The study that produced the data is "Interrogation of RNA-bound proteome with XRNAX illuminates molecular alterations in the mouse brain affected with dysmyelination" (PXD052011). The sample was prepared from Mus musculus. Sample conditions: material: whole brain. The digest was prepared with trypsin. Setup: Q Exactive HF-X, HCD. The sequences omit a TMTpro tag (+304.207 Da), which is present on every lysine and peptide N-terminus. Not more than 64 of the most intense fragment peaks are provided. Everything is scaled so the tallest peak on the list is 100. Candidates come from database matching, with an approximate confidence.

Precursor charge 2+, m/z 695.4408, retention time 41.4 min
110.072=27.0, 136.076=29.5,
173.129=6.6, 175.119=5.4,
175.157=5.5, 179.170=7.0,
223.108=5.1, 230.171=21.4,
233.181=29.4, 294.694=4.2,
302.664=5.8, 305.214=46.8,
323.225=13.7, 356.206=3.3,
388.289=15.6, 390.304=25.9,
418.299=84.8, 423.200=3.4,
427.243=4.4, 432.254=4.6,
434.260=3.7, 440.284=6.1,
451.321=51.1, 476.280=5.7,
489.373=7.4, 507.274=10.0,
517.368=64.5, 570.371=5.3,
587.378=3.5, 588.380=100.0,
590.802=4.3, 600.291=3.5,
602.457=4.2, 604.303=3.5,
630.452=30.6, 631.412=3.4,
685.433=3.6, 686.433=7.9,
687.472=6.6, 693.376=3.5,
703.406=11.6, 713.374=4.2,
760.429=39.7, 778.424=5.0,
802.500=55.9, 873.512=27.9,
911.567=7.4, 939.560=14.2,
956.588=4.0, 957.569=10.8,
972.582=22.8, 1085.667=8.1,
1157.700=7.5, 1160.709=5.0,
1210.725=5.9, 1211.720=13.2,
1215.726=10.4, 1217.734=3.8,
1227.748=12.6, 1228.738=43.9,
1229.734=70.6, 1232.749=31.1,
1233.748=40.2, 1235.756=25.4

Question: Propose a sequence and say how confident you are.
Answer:
1) LVIGDHK	very high

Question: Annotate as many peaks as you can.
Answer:
ion	m/z
y2	588.380
b1	418.299
b2	517.368
b5	802.500
y1	451.321
cleaved tag	305.214
y4	760.429
b3	630.452
y5	873.512
immonium H	110.072
a1	390.304
y6	972.582
b6	939.560
y3	703.406
precursor-H2O(2+)	686.433
a2	489.373
a6	911.567
b4	687.472
y2-H2O	570.371
a3	602.457
internal IGDH	423.200

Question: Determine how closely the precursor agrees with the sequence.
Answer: Theoretical m/z = 695.4391, thus error = +2.4 ppm.

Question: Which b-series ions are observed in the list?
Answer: b1, b2, b3, b4, b5 and b6.

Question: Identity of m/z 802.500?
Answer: m/z: 802.500 | Ion: b5 | Description: the first 5 residues (LVIGD), charge 1+

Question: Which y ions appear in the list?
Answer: y1, y2, y3, y4, y5 and y6.